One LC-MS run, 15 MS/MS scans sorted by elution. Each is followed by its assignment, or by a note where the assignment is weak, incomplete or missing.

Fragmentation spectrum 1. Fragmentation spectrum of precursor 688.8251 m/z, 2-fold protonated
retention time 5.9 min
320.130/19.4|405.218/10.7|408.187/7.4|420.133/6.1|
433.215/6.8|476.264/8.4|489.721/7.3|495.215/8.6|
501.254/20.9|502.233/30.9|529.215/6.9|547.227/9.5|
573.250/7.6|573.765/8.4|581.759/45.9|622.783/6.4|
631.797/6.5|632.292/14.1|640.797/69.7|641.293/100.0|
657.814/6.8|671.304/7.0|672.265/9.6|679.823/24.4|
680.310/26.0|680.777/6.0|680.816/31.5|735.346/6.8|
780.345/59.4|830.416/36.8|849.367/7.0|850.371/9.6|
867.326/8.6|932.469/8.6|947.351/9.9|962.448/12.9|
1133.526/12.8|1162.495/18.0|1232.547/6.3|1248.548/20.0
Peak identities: 476.264 y4, 830.416 y7 +PQE, 1133.526 y10 +SDT, 1248.548 y11 +D, 547.227 b5, 529.215 b5-H2O, 679.823 precursor-H2O²⁺, 680.310 precursor-NH3²⁺, 680.816 precursor-NH3²⁺+i
Top hit: KDSDTPQELSEK
Match probability: 0.90
Other possibilities: n/a
Monoisotopic mass: 1375.6467 Da | Error: -8.0 ppm | Bonds covered: 4 of 11

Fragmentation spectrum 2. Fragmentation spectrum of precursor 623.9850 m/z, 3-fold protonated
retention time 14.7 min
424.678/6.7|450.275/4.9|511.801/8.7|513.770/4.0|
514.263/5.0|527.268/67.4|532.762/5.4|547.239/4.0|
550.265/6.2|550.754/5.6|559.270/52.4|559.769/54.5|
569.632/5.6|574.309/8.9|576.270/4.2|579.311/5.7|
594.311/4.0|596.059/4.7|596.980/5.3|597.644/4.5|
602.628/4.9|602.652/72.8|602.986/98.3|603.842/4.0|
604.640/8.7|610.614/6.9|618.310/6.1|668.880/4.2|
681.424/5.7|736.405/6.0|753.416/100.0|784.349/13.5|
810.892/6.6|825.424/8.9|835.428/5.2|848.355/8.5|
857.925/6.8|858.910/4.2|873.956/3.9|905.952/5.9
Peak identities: 547.239 y4, 848.355 y7 +PGM[+15.9949], 424.678 y7²⁺, 559.270 y9²⁺ +IR, 753.416 b7, 511.801 b9²⁺ +IR, 784.349 y7-CH4SO, 527.268 y9-CH4SO²⁺, 550.265 y9-H2O²⁺, 550.754 y9-NH3²⁺, 450.275 b4-H2O, 736.405 b7-NH3, 602.652 precursor-CH4SO³⁺, 618.310 precursor-NH3³⁺, 559.769 y9²⁺+i, 602.986 precursor-CH4SO³⁺+i
Top hit: RPLTVADIRPGM[+15.9949]ENER
Match probability: 0.60
Other possibilities: another sequence or form (0.40)

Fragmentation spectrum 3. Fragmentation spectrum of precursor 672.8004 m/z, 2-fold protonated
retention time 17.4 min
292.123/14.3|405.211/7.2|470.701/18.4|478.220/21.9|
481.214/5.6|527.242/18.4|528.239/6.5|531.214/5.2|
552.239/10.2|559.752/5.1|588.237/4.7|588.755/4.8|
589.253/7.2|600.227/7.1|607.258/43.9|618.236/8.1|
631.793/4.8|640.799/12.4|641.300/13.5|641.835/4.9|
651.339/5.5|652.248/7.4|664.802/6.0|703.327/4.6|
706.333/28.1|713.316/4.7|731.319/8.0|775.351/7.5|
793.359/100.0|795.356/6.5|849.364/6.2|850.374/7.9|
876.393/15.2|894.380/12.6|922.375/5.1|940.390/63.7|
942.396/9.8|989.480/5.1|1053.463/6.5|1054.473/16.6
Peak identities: 478.220 y4, 607.258 y5 +E, 706.333 y6 +V, 793.359 y7 +S, 940.390 y8 +M[+15.9949], 470.701 y8²⁺, 1053.463 y9 +L, 527.242 y9²⁺, 292.123 b3 +AGY, 405.211 b4 +L, 552.239 b5 +M[+15.9949], 589.253 y5-H2O, 775.351 y7-H2O, 876.393 y8-CH4SO, 922.375 y8-H2O, 989.480 y9-CH4SO, 849.364 b8-H2O, 640.799 precursor-CH4SO²⁺, 641.300 precursor-CH4SO²⁺+i
Top hit: AGYLM[+15.9949]SVESSER
Match probability: 0.99
Other possibilities: n/a
Monoisotopic mass: 1343.6027 Da | Error: -12.3 ppm | Bonds covered: 6 of 11

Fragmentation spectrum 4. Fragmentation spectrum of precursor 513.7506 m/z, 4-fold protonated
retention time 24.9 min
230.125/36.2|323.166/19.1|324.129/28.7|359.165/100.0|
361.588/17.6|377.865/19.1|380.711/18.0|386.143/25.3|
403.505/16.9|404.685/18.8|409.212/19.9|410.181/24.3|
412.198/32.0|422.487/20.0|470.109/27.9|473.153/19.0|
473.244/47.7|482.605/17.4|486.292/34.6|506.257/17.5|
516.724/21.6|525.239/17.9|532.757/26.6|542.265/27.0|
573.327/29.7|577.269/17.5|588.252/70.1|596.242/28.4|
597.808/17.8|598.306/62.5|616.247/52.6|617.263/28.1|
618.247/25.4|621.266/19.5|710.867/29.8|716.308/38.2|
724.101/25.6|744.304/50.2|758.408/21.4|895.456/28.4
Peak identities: 573.327 y5, 758.408 y7 +AN, 597.808 y11²⁺, 532.757 y10-NH3²⁺
Top hit: [-17.0265]-QFTPC[+57.0215]QLLADHANSPNKK
Match probability: 0.60
Other possibilities: another sequence or form (0.40)

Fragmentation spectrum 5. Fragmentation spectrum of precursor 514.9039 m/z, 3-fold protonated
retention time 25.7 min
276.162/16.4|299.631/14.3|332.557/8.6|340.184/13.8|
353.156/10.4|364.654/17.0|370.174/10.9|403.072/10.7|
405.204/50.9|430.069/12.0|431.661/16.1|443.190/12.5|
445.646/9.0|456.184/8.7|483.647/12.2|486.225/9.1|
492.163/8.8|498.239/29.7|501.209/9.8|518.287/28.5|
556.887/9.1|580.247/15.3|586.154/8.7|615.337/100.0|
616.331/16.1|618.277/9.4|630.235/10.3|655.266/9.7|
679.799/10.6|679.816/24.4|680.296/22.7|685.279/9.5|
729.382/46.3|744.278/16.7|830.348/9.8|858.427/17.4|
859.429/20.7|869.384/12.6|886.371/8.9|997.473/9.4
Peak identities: 276.162 y2 +TR, 405.204 y3 +E, 518.287 y4 +L, 615.337 y5 +P, 729.382 y6 +N, 858.427 y7 +E, 498.239 y8²⁺ +H, 679.816 y11²⁺ +DFT, 685.279 b6, 456.184 b8-NH3²⁺, 340.184 internal PLE
Top hit: SPDFTHENPLETR
Match probability: 0.99
Other possibilities: n/a
Monoisotopic mass: 1541.7110 Da | Error: -13.7 ppm | Bonds covered: 8 of 12

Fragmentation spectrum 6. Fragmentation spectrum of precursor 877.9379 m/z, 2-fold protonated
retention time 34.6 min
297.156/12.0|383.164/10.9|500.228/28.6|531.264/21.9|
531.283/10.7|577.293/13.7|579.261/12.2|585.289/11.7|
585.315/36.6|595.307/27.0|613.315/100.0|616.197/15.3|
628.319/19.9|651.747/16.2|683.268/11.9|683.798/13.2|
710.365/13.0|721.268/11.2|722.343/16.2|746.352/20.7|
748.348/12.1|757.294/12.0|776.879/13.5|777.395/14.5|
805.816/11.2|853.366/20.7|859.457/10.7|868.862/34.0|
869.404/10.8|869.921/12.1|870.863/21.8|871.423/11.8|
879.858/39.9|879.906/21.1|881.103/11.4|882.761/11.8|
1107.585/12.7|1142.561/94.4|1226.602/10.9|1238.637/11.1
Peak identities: 531.283 y5, 746.352 y7 +QS, 859.457 y8 +I, 1142.561 y11 +PGE, 628.319 y12²⁺ +L, 500.228 b5, 613.315 b6 +L, 710.365 b7 +P, 1238.637 y12-NH3, 776.879 y15-H2O²⁺, 777.395 y15-NH3²⁺, 595.307 b6-H2O
Top hit: SPSVELPGEIQSPSAEK
Match probability: 0.90
Other possibilities: n/a
Monoisotopic mass: 1753.8734 Da | Error: -6.9 ppm | Bonds covered: 6 of 16

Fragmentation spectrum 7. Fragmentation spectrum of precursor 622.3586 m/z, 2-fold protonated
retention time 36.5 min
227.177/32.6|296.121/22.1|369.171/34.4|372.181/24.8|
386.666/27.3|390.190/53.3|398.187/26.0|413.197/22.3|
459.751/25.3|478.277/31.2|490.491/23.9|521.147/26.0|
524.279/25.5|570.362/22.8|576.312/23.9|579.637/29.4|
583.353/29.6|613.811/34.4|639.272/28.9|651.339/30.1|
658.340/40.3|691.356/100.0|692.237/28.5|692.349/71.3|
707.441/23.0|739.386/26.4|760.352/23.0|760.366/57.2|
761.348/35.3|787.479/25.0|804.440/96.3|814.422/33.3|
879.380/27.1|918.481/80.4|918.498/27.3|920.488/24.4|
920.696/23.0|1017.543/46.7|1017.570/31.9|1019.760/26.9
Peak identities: 691.356 y6, 804.440 y7 +L, 918.481 y8 +N, 459.751 y8²⁺, 1017.570 y9 +V, 227.177 b2 +IL, 372.181 y3-H2O
Top hit: ILVNLTTVENK
Match probability: 0.90
Other possibilities: n/a
Monoisotopic mass: 1242.7184 Da | Error: -12.6 ppm | Bonds covered: 4 of 10

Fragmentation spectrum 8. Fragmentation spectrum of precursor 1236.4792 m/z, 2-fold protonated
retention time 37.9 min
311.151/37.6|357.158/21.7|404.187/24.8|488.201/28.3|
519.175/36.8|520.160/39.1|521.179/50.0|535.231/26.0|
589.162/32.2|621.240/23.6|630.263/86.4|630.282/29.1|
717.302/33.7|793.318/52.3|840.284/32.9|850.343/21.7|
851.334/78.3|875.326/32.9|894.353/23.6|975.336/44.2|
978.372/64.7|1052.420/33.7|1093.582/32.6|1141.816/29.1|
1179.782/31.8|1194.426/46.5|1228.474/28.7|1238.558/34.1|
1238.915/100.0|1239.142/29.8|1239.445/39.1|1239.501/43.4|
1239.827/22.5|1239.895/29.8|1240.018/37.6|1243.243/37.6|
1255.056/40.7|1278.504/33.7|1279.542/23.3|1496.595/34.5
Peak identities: 404.187 y3 +C[+57.0215]PK, 535.231 y4 +M, 793.318 y6 +EE, 894.353 y7 +T, 1052.420 y9 +GT, 1278.504 y11 +PE, 357.158 b3 +C[+57.0215]PV, 630.282 b5 +C[+57.0215]L, 717.302 b6 +S, 1194.426 b10, 978.372 y8-NH3
Top hit: C[+57.0215]PVC[+57.0215]LSMEGC[+57.0215]PEGTTEEMC[+57.0215]PK
Match probability: 0.90
Other possibilities: n/a
Monoisotopic mass: 2470.9605 Da | Error: -6.8 ppm | Bonds covered: 9 of 20

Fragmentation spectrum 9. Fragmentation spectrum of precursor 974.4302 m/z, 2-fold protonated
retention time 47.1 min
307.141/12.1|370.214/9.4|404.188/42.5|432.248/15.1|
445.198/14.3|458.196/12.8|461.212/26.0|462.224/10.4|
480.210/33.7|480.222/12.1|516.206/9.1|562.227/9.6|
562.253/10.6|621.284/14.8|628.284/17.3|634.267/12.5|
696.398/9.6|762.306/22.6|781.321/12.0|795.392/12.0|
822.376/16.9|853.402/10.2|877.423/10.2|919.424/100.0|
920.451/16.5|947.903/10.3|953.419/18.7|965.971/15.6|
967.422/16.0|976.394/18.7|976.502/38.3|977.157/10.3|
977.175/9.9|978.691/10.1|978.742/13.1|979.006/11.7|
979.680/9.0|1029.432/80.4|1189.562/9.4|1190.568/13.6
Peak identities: 432.248 y4, 795.392 y7 +YEA, 621.284 b6, 781.321 b7 +C[+57.0215]
Top hit: GSAELYC[+57.0215]GSDIYEAVASR
Match probability: 0.60
Other possibilities: another sequence or form (0.40)

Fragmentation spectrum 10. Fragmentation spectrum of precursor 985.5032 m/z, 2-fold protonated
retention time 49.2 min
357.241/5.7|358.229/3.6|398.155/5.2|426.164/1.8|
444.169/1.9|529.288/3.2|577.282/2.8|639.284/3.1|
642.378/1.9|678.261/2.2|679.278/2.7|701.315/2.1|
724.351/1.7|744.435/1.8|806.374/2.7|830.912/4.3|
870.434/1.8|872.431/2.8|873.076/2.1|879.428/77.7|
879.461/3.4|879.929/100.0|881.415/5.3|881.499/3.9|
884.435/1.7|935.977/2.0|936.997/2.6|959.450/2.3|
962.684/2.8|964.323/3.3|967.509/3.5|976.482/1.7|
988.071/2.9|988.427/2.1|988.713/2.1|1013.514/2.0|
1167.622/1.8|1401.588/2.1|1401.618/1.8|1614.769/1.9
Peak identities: 357.241 y3 +PIK, 529.288 y5 +GD, 642.378 y6 +L, 967.509 y9 +SHT, 1167.622 y11 +SL, 830.912 y16²⁺, 879.428 y17²⁺ +P, 935.977 y18²⁺ +I, 870.434 y17-H2O²⁺, 872.431 b9-H2O, 976.482 precursor-H2O²⁺, 444.169 internal PGSSD, 879.929 y17²⁺+i
Top hit: VIPGSSDFSLSHTLGDPIK
Match probability: 0.90
Other possibilities: n/a
Monoisotopic mass: 1969.0157 Da | Error: -12.1 ppm | Bonds covered: 8 of 18

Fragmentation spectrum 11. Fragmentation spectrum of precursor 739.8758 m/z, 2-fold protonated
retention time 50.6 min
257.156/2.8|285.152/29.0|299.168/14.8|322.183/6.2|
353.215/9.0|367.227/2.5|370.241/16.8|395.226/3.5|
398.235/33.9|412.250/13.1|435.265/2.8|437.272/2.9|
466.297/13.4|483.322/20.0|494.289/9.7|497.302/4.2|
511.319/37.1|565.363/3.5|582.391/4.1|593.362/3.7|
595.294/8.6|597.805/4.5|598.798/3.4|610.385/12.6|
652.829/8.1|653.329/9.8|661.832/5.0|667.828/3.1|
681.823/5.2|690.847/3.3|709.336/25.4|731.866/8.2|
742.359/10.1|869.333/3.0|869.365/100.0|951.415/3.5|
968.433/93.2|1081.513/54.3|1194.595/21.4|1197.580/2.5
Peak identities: 322.183 y2 +FR, 435.265 y3 +I, 595.294 y4 +C[+57.0215], 709.336 y5 +N, 869.365 y6 +C[+57.0215], 968.433 y7 +V, 1081.513 y8 +L, 1194.595 y9 +L, 597.805 y9²⁺, 661.832 y10²⁺ +Q, 285.152 b3 +VGQ, 398.235 b4 +L, 511.319 b5 +L, 610.385 b6 +V, 681.823 y11-NH3²⁺, 494.289 b5-NH3, 593.362 b6-NH3, 257.156 a3, 370.241 a4, 483.322 a5, 582.391 a6, 299.168 internal GQL, 412.250 internal GQLL
Top hit: VGQLLVC[+57.0215]NC[+57.0215]IFR
Match probability: 0.99
Other possibilities: n/a
Monoisotopic mass: 1477.7534 Da | Error: -11.0 ppm | Bonds covered: 9 of 11

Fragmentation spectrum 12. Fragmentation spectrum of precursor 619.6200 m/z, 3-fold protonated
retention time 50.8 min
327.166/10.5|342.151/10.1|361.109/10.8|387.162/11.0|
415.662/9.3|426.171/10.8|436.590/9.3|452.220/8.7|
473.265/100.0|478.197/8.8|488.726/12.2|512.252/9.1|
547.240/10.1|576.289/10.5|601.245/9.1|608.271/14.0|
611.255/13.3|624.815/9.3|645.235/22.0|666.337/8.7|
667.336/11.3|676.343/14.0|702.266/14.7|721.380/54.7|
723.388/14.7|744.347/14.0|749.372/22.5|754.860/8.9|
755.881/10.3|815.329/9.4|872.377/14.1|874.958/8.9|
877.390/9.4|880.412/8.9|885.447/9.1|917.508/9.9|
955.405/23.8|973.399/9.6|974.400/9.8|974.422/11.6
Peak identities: 473.265 y5, 721.380 y7 +TF, 361.109 b3 +DNM, 645.235 b5 +FH, 702.266 b6 +G, 815.329 b7 +L, 872.377 b8 +G, 973.399 b9 +T, 666.337 y13-H2O²⁺, 955.405 b9-H2O, 478.197 b9-H2O²⁺, 342.151 internal FHG, 974.400 b9+i
Top hit: DNMFHGLGTYTFPTGAK
Match probability: 0.90
Other possibilities: n/a
Monoisotopic mass: 1855.8563 Da | Error: -9.8 ppm | Bonds covered: 8 of 16

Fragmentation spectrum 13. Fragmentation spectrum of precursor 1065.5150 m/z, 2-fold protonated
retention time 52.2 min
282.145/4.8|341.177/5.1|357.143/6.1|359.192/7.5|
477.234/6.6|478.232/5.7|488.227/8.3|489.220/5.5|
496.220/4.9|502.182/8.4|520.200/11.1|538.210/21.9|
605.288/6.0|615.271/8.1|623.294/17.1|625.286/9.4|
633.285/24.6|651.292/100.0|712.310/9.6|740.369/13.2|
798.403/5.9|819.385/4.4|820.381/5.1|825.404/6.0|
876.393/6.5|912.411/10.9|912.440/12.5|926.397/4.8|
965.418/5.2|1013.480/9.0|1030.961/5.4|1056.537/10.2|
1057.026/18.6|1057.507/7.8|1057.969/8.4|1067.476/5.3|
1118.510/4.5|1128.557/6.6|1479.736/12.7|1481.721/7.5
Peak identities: 625.286 y5, 712.310 y6 +S, 825.404 y7 +L, 912.440 y8 +S, 1013.480 y9 +T, 1479.736 y14, 740.369 y14²⁺, 538.210 b5, 651.292 b6 +L, 819.385 b8 +PA, 876.393 b9 +G, 478.232 y4-H2O, 520.200 b5-H2O, 633.285 b6-H2O, 623.294 a6, 359.192 internal SSAL
Top hit: YESSALPAGQLTSLSEYASR
Match probability: 0.90
Other possibilities: n/a
Monoisotopic mass: 2129.0277 Da | Error: -5.7 ppm | Bonds covered: 9 of 19

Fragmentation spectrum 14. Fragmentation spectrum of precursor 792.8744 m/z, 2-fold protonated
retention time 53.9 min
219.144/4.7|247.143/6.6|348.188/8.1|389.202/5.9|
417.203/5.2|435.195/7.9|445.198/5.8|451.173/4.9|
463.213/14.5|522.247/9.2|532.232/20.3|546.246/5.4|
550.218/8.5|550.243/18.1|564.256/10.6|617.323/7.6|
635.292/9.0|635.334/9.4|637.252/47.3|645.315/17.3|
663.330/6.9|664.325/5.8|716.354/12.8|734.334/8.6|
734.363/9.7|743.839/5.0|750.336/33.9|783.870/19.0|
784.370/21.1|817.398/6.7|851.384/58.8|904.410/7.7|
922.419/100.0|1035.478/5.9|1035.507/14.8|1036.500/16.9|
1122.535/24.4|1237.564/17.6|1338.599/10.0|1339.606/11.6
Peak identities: 435.195 y3 +EMR, 550.218 y4 +D, 637.252 y5 +S, 750.336 y6 +L, 851.384 y7 +T, 922.419 y8 +A, 1035.507 y9 +I, 1122.535 y10 +S, 1237.564 y11 +D, 1338.599 y12 +T, 247.143 b2 +VF, 348.188 b3 +T, 463.213 b4 +D, 550.243 b5 +S, 663.330 b6 +I, 734.363 b7 +A, 904.410 y8-H2O, 734.334 y13-H2O²⁺, 445.198 b4-H2O, 532.232 b5-H2O, 645.315 b6-H2O, 716.354 b7-H2O, 817.398 b8-H2O, 219.144 a2, 522.247 a5, 635.334 a6, 783.870 precursor-H2O²⁺, 784.370 precursor-NH3²⁺, 1339.606 y12+i
Top hit: VFTDSIATLSDEMR
Match probability: 0.99
Other possibilities: n/a
Monoisotopic mass: 1583.7501 Da | Error: -10.0 ppm | Bonds covered: 10 of 13

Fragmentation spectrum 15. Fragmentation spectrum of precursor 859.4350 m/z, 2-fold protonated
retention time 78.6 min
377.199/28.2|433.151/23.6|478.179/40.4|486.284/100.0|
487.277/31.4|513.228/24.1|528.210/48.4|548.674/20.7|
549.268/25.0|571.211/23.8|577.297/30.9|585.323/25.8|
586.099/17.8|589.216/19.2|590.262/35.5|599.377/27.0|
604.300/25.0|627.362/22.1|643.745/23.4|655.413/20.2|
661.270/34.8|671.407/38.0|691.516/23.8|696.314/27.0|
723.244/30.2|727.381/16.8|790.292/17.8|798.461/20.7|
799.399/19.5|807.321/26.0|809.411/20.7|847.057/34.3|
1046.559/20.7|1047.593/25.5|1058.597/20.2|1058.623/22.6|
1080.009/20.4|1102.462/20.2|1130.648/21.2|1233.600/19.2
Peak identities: 486.284 y4, 599.377 y5 +L, 798.461 y7 +QA, 1058.623 y9 +FL, 589.216 b5, 807.321 b7 +AF, 571.211 b5-H2O, 790.292 b7-NH3, 1102.462 b10-NH3
Top hit: DLDNMAFLQALPLEK
Match probability: 0.90
Other possibilities: n/a
Monoisotopic mass: 1716.8757 Da | Error: -11.8 ppm | Bonds covered: 6 of 14

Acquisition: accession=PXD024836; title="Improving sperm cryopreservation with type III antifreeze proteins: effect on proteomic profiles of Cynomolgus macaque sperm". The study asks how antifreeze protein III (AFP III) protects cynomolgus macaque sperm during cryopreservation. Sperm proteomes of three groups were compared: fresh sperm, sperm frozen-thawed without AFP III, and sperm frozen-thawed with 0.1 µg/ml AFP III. The sample: organism: Macaca fascicularis; material: sperm. Cleavage enzyme: trypsin. Instrument of acquisition: timsTOF Pro.